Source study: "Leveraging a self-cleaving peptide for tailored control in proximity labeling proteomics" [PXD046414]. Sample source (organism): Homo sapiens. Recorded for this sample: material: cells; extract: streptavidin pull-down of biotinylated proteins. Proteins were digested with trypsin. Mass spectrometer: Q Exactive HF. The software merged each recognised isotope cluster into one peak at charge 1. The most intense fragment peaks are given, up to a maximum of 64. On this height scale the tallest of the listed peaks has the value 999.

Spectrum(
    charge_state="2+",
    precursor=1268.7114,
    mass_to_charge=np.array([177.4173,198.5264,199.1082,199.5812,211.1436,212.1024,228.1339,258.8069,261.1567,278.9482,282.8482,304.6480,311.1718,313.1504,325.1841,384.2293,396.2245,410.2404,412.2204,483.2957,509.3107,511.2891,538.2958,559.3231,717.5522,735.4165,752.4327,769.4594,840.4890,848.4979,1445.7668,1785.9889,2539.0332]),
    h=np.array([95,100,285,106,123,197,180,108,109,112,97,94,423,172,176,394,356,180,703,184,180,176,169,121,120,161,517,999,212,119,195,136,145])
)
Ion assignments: y2 261.16, y5 559.32, y7 769.46, y8 840.49, b2 199.11, b3 313.15, b4 412.22, b5 511.29, b7 752.43, b8-NH3 848.50, a5 483.30, internal-PL 211.14, internal-PN 212.10, internal-VQ 228.13, internal-PNV 311.17, internal-APLN 396.22, internal-PNVV 410.24, internal-PLNAI 509.31
Shortlist: {"TPNVVQLLQVLFDTQAPLNAINK": 0.90}
Modified residues: none | Calculated mass: 2535.4061 Da | Mass error: +0.9 ppm | Intensity explained: 70% | Bond coverage: 9 of 22 | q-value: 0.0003 | Source protein: Mediator of RNA polymerase II transcription subunit 14 (MED14, O60244) | Position in protein: 862-884 | Neutral mass: 2535.408 Da | Order taken from the database: T1-P2, Q6-L7, L8-Q15, P17-L18, N19-I21, N22-K23